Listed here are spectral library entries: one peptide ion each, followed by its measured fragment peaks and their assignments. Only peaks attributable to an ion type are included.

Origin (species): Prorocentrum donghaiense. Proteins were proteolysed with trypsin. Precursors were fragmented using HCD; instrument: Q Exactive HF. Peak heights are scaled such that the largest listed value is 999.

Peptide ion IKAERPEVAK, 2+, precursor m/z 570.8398
129.102 999 y1-H2O+
130.086 152 y1-NH3+
147.112 344 y1+
200.139 38 y2-H2O+
218.149 110 y2+
225.159 59 b2-NH3+
242.186 40 b2+
317.220 35 y3+
514.299 57 y9++
543.309 22 y5+
824.464 61 b7+
828.465 38 y7+
881.478 45 y8-H2O+
895.530 25 a8+
899.492 334 y8+
923.531 54 b8+
966.572 39 a9+
994.573 72 b9+
1027.586 50 y9+
P(correct): 0.99

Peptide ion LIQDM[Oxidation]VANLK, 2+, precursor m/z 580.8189
101.071 214 imm. Q
104.053 49 imm. M
129.102 400 y1-H2O+
130.087 132 y1-NH3+
147.113 252 y1+
199.180 999 a2+
227.176 164 b2+
260.196 82 y2+
299.172 18 internal ANL
357.214 19 y3-NH3+
374.239 135 y3+
428.253 20 y4-NH3+
445.277 198 y4+
458.731 29 y8-H2O++
544.345 88 y5+
691.376 91 y6+
742.412 137 y7-CH4SO+
806.408 133 y7+
870.471 148 y8-CH4SO+
916.464 19 y8-H2O+
917.440 95 y8-NH3+
934.469 195 y8+
1047.546 20 y9+
P(correct): 0.99

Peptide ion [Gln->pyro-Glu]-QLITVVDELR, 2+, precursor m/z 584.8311
101.071 70 imm. Q
102.055 64 imm. E
173.128 360 internal TV-CO
175.119 355 y1+
187.144 49 internal IT-CO
197.128 253 a2+
201.123 86 internal TV
215.139 206 internal IT
225.124 63 b2+
288.202 382 y2+
310.211 77 a3+
338.211 60 b3+
417.246 347 y3+
421.243 720 b4-H2O+
439.254 247 b4+
532.270 314 y4+
631.340 999 y5+
730.408 385 y6+
831.451 441 y7+
P(correct): 0.99

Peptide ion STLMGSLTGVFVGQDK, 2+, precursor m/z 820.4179
101.071 135 imm. Q
104.053 136 imm. M
120.081 541 imm. F
129.102 407 y1-H2O+
130.087 125 y1-NH3+
147.113 253 y1+
157.097 34 internal GV
159.077 41 internal TG
161.092 67 a2+
171.076 189 b2-H2O+
173.128 60 internal SL-CO
183.113 67 internal SL-H2O
186.088 65 internal GQ
187.144 154 internal TL-CO
189.087 229 b2+
197.128 103 internal TL-H2O
201.124 120 internal SL
215.139 179 internal TL
217.136 180 internal LM-CO
219.149 67 internal VF-CO
240.134 93 internal GSL-H2O
244.091 33 internal QD
245.131 135 internal LM
247.144 68 internal VF
258.143 102 internal GSL
262.140 174 y2+
276.101 67 internal MGS
284.160 999 b3-H2O+
301.114 78 internal GQD
302.172 343 b3+
304.166 55 internal GVF
359.190 68 internal GSLT
373.172 85 y3-NH3+
390.200 62 y3+
405.214 62 internal TGVF
447.220 693 y4+
472.225 68 b5-H2O+
546.288 271 y5+
693.357 469 y6+
792.427 107 y7+
849.447 380 y8+
950.493 465 y9+
1063.581 146 y10+
1150.607 104 y11+
1189.614 57 y12-H2O+
1207.635 486 y12+
1338.676 163 y13+
P(correct): 0.99

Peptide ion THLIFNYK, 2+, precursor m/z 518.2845
110.071 418 imm. H
120.081 268 imm. F
129.102 435 y1-H2O+
130.086 229 y1-NH3+
136.075 805 imm. Y
147.113 275 y1+
199.181 251 internal LI-CO
211.119 49 a2+
221.102 54 b2-H2O+
223.154 71 internal HL-CO
227.174 186 internal LI
239.113 999 b2+
250.118 53 internal NY-CO
251.150 76 internal HL
262.118 84 internal FN
278.113 39 internal NY
310.175 158 y2+
352.197 343 b3+
375.199 51 internal IFN
407.190 60 y3-NH3+
424.216 182 y3+
571.286 170 y4+
612.348 50 b5+
684.369 156 y5+
797.452 286 y6+
P(correct): 0.99

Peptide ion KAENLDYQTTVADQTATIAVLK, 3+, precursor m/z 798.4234
101.071 534 imm. Q
102.055 196 imm. E
129.102 978 y1-H2O+
130.086 272 y1-NH3+
136.075 999 imm. Y
143.118 60 internal VA-CO
147.113 512 y1+
155.081 74 internal TA-H2O
159.076 55 internal AD-CO
171.112 228 internal VA
173.092 364 internal TA
173.128 317 internal TV-CO
183.112 89 b2-NH3+
187.071 97 internal AD
200.139 251 b2+
201.086 388 internal AE
201.123 232 internal TV
215.138 94 internal TI
228.133 173 internal NL
242.187 44 y2-H2O+
244.093 244 internal EN
251.102 57 internal DY-CO
260.197 480 y2+
279.097 50 internal DY
284.196 59 internal IAV
286.138 60 internal VAD
286.175 68 internal ATI
292.128 296 internal YQ
312.152 63 b3-NH3+
315.128 380 internal AEN
343.158 101 internal NLD
357.213 71 internal ATIA
359.264 298 y3+
426.199 54 b4-NH3+
428.211 59 internal AENL
430.302 449 y4+
539.284 56 b5-NH3+
543.385 176 y5+
556.308 114 b5+
644.433 249 y6+
671.333 706 b6+
715.467 310 y7+
816.518 444 y8+
834.400 404 b7+
917.424 53 b17-NH3++
927.553 75 y9-NH3+
944.586 249 y9+
962.463 364 b8+
1042.572 63 y10-NH3+
1045.491 104 b9-H2O+
1059.607 419 y10+
1113.602 57 y11-NH3+
1130.638 624 y11+
1146.538 275 b10-H2O+
1164.549 108 b10+
1229.703 87 y12+
1263.611 69 b11+
P(correct): 0.99